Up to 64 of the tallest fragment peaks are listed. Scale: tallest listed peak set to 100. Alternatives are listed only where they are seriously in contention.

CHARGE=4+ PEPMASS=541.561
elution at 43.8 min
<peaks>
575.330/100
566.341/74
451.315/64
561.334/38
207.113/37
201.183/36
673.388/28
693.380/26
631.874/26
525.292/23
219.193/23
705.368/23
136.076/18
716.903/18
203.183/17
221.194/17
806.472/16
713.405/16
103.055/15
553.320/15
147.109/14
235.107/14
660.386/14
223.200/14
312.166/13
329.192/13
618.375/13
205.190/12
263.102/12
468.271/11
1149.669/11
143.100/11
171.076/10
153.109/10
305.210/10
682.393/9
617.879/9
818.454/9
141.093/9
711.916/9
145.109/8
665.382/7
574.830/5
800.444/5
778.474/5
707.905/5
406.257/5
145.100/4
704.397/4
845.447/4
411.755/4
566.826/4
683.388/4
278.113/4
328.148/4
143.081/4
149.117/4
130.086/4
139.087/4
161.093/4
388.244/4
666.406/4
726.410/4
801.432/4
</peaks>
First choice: [+304.2054]-TFIRPTEITSFDK[+304.2054] 99%
Modified residues: an iTRAQ 8-plex tag on the N-terminus and an iTRAQ 8-plex tag on K13
Molecular formula: C85[13C]14H159N23[15N]2O28
Theoretical neutral mass: 2162.2197 Da
Bonds covered: 10 of 12
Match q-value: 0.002
Source protein: Uncharacterized protein (PCOR1329_LOCUS32812, A0ABN9SUT2)
Position in protein: 152-164
Observed mass: 2162.215 Da
Matched peaks:
- 305.210: whole tag
- 328.148: internal PTE
- 406.257: b1
- 411.755: b4²⁺
- 451.315: y1
- 553.320: b2
- 566.341: y2
- 566.826: b7-NH3²⁺
- 575.330: b7²⁺
- 631.874: b8²⁺
- 666.406: b3
- 673.388: b9-H2O²⁺
- 682.393: b9²⁺
- 713.405: y3
- 716.903: b10-H2O²⁺
- 800.444: y4
- 1149.669: b7

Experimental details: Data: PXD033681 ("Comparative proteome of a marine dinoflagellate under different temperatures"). Sample species: Prorocentrum donghaiense. Trizol protein extraction, reduction/alkylation, trypsin digestion, C18 desalting, iTRAQ 8-plex labelling, high-pH reversed-phase fractionation, nano-LC-MS/MS on a Q Exactive. Recorded for this sample: material: cells; medium: K medium in filtered seawater (30 psu); itraq mix: 19, 22, 25 and 28 °C, two biological replicates each. Peptides were produced with trypsin as the protease. Instrument = Q Exactive; fragmentation = HCD.